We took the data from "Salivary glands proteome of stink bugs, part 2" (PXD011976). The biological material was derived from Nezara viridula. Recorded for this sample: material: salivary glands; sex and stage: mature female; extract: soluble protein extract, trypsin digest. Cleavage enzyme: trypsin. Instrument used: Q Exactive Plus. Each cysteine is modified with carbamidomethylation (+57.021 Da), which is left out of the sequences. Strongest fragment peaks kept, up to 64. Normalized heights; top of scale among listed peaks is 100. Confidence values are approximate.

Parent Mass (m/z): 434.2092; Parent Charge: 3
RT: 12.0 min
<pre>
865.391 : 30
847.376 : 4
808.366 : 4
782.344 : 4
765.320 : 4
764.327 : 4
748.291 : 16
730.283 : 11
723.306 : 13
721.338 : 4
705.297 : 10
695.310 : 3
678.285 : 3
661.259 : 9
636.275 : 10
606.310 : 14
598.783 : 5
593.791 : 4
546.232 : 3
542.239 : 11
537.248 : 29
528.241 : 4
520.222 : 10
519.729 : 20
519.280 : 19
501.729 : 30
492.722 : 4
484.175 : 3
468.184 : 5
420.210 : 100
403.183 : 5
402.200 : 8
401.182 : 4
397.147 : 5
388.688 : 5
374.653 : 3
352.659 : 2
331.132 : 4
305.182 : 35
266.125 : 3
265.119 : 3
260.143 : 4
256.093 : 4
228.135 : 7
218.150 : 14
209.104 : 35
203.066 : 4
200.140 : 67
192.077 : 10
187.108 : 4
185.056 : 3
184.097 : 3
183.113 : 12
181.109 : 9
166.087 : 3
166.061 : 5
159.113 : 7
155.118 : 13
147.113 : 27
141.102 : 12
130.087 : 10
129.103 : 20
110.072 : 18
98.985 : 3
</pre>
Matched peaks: 147.113 y1 +K, 218.150 y2 +A, 305.182 y3 +S, 420.210 y4 +D, 519.280 y5 +V, 260.143 y5++, 606.310 y6 +S, 721.338 y7 +D, 808.366 y8 +S, 865.391 y9 +G, 501.729 y10++ +H, 537.248 y11++ +A, 593.791 y12++ +I, 228.135 b2 +NI, 695.310 b7, 782.344 b8 +S, 542.239 b11++ +VDS, 129.103 y1-H2O, 130.087 y1-NH3, 402.200 y4-H2O, 403.183 y4-NH3, 352.659 y7-NH3++, 847.376 y9-H2O, 492.722 y10-H2O++, 528.241 y11-H2O++, 678.285 b7-NH3, 764.327 b8-H2O, 765.320 b8-NH3, 200.140 a2, 159.113 int(SV-CO), 181.109 int(AH-CO), 185.056 int(SD-H2O), 187.108 int(SV), 203.066 int(SD), 209.104 int(AH), 266.125 int(AHG), 397.147 int(HGSD), 110.072 H immonium
Candidate: NIAHGSDSVDSAK (very strong)
Error: +0.2 ppm
Intensity explained: 74%
Backbone bonds with an ion: 12 of 12
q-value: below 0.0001
Protein's organism: Nezara viridula
Residues whose order the peaks leave open: none